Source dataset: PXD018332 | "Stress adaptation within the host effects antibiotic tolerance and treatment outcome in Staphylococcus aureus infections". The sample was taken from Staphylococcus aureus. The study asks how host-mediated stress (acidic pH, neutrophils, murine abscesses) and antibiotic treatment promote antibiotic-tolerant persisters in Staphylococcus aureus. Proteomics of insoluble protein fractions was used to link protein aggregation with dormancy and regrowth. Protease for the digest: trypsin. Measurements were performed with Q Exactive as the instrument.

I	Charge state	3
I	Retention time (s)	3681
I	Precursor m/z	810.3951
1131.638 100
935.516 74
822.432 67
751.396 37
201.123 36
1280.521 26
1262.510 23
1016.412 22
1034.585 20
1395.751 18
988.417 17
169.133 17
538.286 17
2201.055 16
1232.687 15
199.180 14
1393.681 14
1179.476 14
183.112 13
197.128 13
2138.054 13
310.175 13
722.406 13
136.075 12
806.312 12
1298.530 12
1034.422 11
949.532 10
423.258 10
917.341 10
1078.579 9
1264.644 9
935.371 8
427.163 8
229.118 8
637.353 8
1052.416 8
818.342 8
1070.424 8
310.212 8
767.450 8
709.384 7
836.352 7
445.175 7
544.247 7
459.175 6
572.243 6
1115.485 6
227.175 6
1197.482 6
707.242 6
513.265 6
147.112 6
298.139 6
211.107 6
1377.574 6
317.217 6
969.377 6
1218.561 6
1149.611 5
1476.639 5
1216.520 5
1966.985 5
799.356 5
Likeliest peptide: EVSM[+15.9949]GYDHVYTPVLANVDLYK
Match confidence: 0.99
Formula: C110H165N25O35S
Theoretical neutral mass: 2428.1621 Da
Bonds covered: 14 of 20
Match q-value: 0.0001
Observed mass: 2428.163 Da
Order not shown by the fragments: E1-V2, S3-M4, G5-V9
Peak annotations: 1131.638 (y10), 935.516 (y8), 822.432 (y7), 751.396 (y6), 201.123 (a2), 1280.521 (b11-H2O), 1016.412 (b9-H2O), 1034.585 (y9), 1395.751 (y12), 169.133 (internal PV-CO), 538.286 (y4), 2201.055 (y19), 1232.687 (y11), 1179.476 (b10-H2O), 197.128 (internal PV), 310.175 (y2), 136.075 (imm Y), 1298.530 (b11), 1034.422 (b9), 423.258 (y3), 917.341 (b8-H2O), 229.118 (b2), 637.353 (y5), 310.212 (internal PVL), 445.175 (b4-H2O), 459.175 (b8-H2O++), 1197.482 (b10), 147.112 (y1), 298.139 (b3-H2O), 211.107 (b2-H2O), 1377.574 (b12-H2O), 1476.639 (b13-H2O), 1966.985 (y17)